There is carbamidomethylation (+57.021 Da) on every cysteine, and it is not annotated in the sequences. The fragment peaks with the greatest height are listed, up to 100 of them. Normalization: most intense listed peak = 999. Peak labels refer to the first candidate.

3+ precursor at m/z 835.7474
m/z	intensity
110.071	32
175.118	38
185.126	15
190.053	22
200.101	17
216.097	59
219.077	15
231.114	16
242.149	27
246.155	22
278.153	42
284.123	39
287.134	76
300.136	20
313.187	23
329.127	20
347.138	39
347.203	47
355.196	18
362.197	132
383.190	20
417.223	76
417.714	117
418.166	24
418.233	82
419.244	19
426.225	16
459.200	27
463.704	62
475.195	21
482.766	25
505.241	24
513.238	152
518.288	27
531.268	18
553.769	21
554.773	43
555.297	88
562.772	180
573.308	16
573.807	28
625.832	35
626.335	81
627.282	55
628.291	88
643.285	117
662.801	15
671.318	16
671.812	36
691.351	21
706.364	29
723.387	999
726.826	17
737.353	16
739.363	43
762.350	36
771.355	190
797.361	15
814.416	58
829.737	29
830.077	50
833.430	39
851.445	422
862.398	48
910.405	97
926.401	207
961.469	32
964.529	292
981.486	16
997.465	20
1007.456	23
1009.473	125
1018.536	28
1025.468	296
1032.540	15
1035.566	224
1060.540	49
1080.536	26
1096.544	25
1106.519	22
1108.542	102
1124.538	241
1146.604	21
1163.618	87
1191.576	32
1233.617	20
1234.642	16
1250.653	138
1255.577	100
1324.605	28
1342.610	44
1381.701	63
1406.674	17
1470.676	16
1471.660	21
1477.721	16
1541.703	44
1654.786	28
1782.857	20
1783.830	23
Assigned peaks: y1 (175.118) | y2 (246.155) | y3 (347.203) | y5 (555.297) | y5++ (278.153) | y6 (626.335) | y7 (723.387) | y7++ (362.197) | y8 (851.445) | y8++ (426.225) | y9 (964.529) | y9++ (482.766) | y10 (1035.566) | y10++ (518.288) | y11 (1163.618) | y12 (1250.653) | y12++ (625.832) | y13 (1381.701) | y13++ (691.351) | b1 (190.053) | b3 (475.195) | b5 (643.285) | b7 (797.361) | b8 (926.401) | b8++ (463.704) | b9 (1025.468) | b9++ (513.238) | b10 (1124.538) | b10++ (562.772) | b11 (1255.577) | b11++ (628.291) | b12 (1342.610) | b12++ (671.812) | b13 (1470.676) | b14 (1541.703) | b14++ (771.355) | b15 (1654.786) | b16 (1782.857) | y7-NH3 (706.364) | y8-H2O (833.430) | y8-H2O++ (417.223) | y8-NH3++ (417.714) | y10-NH3 (1018.536) | y11-NH3 (1146.604) | y11-H2O++ (573.308) | y11-NH3++ (573.807) | b8-CH4SO (862.398) | b9-CH4SO (961.469) | b9-H2O (1007.456) | b10-CH4SO (1060.540) | b10-H2O (1106.519) | b10-H2O++ (553.769) | b11-CH4SO (1191.576) | b12-H2O (1324.605) | b12-H2O++ (662.801) | b13-CH4SO (1406.674) | b13-H2O++ (726.826) | b14-H2O++ (762.350) | a10 (1096.544) | p-CH4SO+++ (814.416) | p-H2O+++ (829.737) | p-NH3+++ (830.077) | int AI (185.126) | int QA (200.101) | int SQ (216.097) | int MS (219.077) | int VM (231.114) | int IQ (242.149) | int PGE (284.123) | int SQA (287.134) | int QAI (313.187) | int MSQ-H2O (329.127) | int MSQ (347.138) | int PGEV (383.190) | Imm-H (110.071)
ID: [Acetyl]-M[Oxidation]ERPAPGEVVMSQAIQPAHATAR, 99%
Modifications: acetylation on the N-terminus and oxidation on M1 | Calculated monoisotopic mass: 2504.2264 Da | Share of listed intensity explained: 87% | Order taken from the database: E2-R3, P4-A5, P6-G7, H19-A20

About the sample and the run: Material from Homo sapiens was analysed. Enzymatic digestion was performed using trypsin. These are HCD spectra.